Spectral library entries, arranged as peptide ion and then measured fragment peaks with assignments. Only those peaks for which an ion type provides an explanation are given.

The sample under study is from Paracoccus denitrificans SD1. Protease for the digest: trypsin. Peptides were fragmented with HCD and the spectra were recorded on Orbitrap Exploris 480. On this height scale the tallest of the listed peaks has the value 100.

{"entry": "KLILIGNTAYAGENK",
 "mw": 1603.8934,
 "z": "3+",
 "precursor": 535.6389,
 "mass_to_charge": [129.102, 130.086, 136.076, 147.113, 244.129, 255.108, 261.155, 273.119, 285.155, 301.114, 340.260, 341.163, 355.271, 418.274, 427.278, 447.219, 468.355, 518.257, 581.439, 638.462, 681.318, 735.482, 752.360, 752.503, 835.547, 836.529, 853.545, 907.566, 924.586],
 "h": [43, 9, 100, 20, 4, 9, 26, 3, 4, 3, 11, 4, 9, 9, 7, 40, 15, 47, 17, 8, 78, 3, 15, 12, 13, 3, 18, 4, 11],
 "assignment": ["y1-H2O", "y1-NH3", "Y immonium", "y1", "y2-NH3", "int(GNT-H2O)", "y2", "int(GNT)", "int(IGN)", "int(GEN)", "int(LIL)", "y6 2+", "b3", "b8-H2O 2+", "b8 2+", "y4", "b4", "y5", "b5", "b6", "y6", "b7-NH3", "y7", "b7", "b8-H2O", "b8-NH3", "b8", "b9-NH3", "b9"]}
Estimated probability: 0.90

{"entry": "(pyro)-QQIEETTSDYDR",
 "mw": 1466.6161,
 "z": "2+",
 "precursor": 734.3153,
 "mass_to_charge": [102.055, 112.087, 136.076, 175.119, 212.103, 213.087, 215.138, 223.071, 231.098, 240.098, 241.080, 243.134, 259.092, 273.118, 290.147, 325.187, 336.154, 342.130, 353.182, 360.139, 372.176, 436.180, 453.209, 465.196, 482.225, 568.236, 605.764, 611.268, 655.267, 738.309, 756.315, 839.347, 857.362, 968.394, 986.405, 1097.433, 1115.450, 1228.524],
 "h": [6, 1, 1, 40, 12, 5, 10, 1, 4, 70, 9, 50, 31, 2, 14, 51, 5, 10, 67, 7, 17, 2, 37, 2, 23, 20, 2, 7, 54, 2, 67, 5, 100, 17, 87, 23, 62, 7],
 "assignment": ["E immonium", "R-NH3 immonium", "Y immonium", "y1", "a2", "int(ET-H2O)", "int(IE-CO)", "b2-NH3", "int(ET)", "b2", "int(EE-H2O)", "int(IE)", "int(EE)", "y2-NH3", "y2", "a3", "b3-NH3", "int(EET-H2O)", "b3", "int(EET)", "int(IEE)", "y3-NH3", "y3", "b4-NH3", "b4", "y4", "y10-H2O 2+", "b5", "y5", "y6-H2O", "y6", "y7-H2O", "y7", "y8-H2O", "y8", "y9-H2O", "y9", "y10"]}
Estimated probability: 0.99

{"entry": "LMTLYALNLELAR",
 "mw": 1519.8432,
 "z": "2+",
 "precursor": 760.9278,
 "mass_to_charge": [136.076, 157.133, 175.119, 185.129, 187.144, 197.128, 215.084, 215.139, 217.137, 228.134, 233.094, 235.108, 245.131, 246.156, 249.160, 277.155, 328.168, 346.180, 348.192, 359.239, 360.192, 378.202, 441.252, 459.262, 488.282, 601.367, 604.321, 675.352, 715.412, 828.494, 899.531, 1062.593, 1175.680, 1276.726],
 "h": [23, 2, 21, 3, 23, 7, 2, 17, 42, 3, 6, 6, 39, 8, 3, 6, 37, 34, 3, 10, 2, 8, 11, 2, 13, 11, 2, 2, 37, 47, 72, 100, 25, 43],
 "assignment": ["Y immonium", "int(AL-CO)", "y1", "int(AL)", "int(TL-CO)", "int(TL-H2O)", "int(MT-H2O)", "int(TL)", "a2", "int(LN)", "int(MT)", "int(YA)", "b2", "y2", "int(LY-CO)", "int(LY)", "b3-H2O", "b3", "int(LYA)", "y3", "int(TLY-H2O)", "int(TLY)", "b4-H2O", "b4", "y4", "y5", "b5-H2O", "b6-H2O", "y6", "y7", "y8", "y9", "y10", "y11"]}
Estimated probability: 0.99